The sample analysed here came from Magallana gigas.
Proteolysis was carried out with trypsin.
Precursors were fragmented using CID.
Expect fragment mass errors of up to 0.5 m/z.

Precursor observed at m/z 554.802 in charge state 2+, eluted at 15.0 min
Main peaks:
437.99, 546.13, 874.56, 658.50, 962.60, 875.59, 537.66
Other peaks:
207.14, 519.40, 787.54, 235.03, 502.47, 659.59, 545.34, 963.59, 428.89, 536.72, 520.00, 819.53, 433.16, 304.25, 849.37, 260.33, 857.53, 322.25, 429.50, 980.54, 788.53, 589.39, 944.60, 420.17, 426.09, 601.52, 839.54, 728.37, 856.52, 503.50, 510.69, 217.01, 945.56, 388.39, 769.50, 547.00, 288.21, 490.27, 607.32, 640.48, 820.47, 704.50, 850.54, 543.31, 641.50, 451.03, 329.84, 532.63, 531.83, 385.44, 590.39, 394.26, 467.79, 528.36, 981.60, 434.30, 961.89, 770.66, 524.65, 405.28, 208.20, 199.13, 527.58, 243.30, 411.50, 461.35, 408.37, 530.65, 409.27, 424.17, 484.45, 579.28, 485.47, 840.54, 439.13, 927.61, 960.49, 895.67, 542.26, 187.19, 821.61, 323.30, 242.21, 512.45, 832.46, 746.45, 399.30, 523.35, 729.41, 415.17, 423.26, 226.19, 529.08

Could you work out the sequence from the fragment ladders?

The precursor ion (m/z 554.802, charge 2+) has a neutral mass of 1107.589 Da.

From a start of water plus a proton (19.018), the y ions read from the C-terminal end:
y2 260.33: +241.31 = a gap that fits K/Q + L/I (order open)
y3 388.39: +128.06 = K/Q
y4 502.47: +114.08 = N
y5 601.52: +99.05 = V
y6 658.50: +56.98 = G
y7 787.54: +129.04 = E
y8 874.56: +87.02 = S
Last y -> MH+ (whole peptide): 234.04 = residues left unassigned

Reading from the N-terminal end, the b series starts at a proton (1.007):
b 235.03: +234.02 = residues left unassigned
b 322.25: +87.22 = S
b 607.32: +285.07 = a gap that fits E + R, or V + W (order open)
b 849.37: +242.05 = a gap that fits E + L/I, or K/Q + N (order open)
b 962.60: +113.23 = L/I
How far from the last b ion to MH+ minus water? 127.99 = K/Q

The steps fix (234.02 Da)SEGVN(K/Q)L(K/Q), where a mass stands for residues that they leave open. Any L could be I.

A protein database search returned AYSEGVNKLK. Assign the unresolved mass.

The gap of 234.02 is AY, calculated 234.100.
Whole peptide: calculated 1107.592 Da, measured 1107.589.

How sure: 99%
Fragment assignments:
* 437.99 = y8(2+)
* 546.13 = p-H2O(2+)
* 874.56 = y8
* 658.50 = y6
* 962.60 = b9
* 875.59 = y8 13C
* 207.14 = a2
* 519.40 = y9(2+)
* 787.54 = y7
* 235.03 = b2
* 502.47 = y4
* 659.59 = y6 13C
* 963.59 = b9 13C
* 428.89 = y8-H2O(2+)
* 433.16 = b4-H2O
* 304.25 = b3-H2O
* 849.37 = b8
* 260.33 = y2
* 857.53 = y8-NH3
* 322.25 = b3
* 788.53 = y7 13C
* 589.39 = b6-H2O
* 944.60 = b9-H2O
* 601.52 = y5
* 856.52 = y8-H2O
* 503.50 = y4 13C
* 388.39 = y3
* 769.50 = y7-H2O
* 490.27 = b5-H2O
* 607.32 = b6
* 640.48 = y6-H2O
* 850.54 = b8 13C
* 590.39 = b6-H2O 13C
* 434.30 = b4-H2O 13C
* 770.66 = y7-H2O 13C